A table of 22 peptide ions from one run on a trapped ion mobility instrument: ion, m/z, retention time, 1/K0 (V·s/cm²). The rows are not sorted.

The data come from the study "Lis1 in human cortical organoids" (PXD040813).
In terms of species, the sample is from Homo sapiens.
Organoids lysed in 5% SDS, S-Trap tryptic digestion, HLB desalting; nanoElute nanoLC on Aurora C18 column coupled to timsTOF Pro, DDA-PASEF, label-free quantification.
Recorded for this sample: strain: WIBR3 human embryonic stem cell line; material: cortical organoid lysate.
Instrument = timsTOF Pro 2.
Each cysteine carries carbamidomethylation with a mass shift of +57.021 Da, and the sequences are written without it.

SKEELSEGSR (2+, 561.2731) RT 3.9 min; 1/K0 = 0.854
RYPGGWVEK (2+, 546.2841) RT 19.4 min; 1/K0 = 0.854
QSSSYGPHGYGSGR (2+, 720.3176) RT 8.2 min; 1/K0 = 0.942
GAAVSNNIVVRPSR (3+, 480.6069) RT 20.5 min; 1/K0 = 0.784
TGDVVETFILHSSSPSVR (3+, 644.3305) RT 57.7 min; 1/K0 = 0.822
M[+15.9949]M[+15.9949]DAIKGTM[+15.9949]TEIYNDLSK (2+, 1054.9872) RT 60.9 min; 1/K0 = 1.145
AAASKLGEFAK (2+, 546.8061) RT 15.7 min; 1/K0 = 0.884
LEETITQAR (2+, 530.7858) RT 18.9 min; 1/K0 = 0.843
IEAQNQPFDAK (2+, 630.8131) RT 21.1 min; 1/K0 = 0.901
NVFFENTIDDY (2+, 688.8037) RT 69.5 min; 1/K0 = 0.914
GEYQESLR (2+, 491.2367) RT 12.7 min; 1/K0 = 0.808
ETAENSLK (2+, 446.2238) RT 4.4 min; 1/K0 = 0.788
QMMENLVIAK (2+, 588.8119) RT 44.4 min; 1/K0 = 0.909
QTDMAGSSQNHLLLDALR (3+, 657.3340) RT 52.3 min; 1/K0 = 0.825
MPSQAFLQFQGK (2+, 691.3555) RT 50.5 min; 1/K0 = 0.948
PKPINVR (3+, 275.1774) RT 5.1 min; 1/K0 = 0.631
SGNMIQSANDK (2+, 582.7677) RT 9.4 min; 1/K0 = 0.846
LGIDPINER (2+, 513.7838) RT 32.2 min; 1/K0 = 0.813
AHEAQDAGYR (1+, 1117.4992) RT 3.5 min; 1/K0 = 1.403
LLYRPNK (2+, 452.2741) RT 9.6 min; 1/K0 = 0.775
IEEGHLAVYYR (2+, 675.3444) RT 31.8 min; 1/K0 = 0.930
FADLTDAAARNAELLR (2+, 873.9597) RT 54.1 min; 1/K0 = 1.144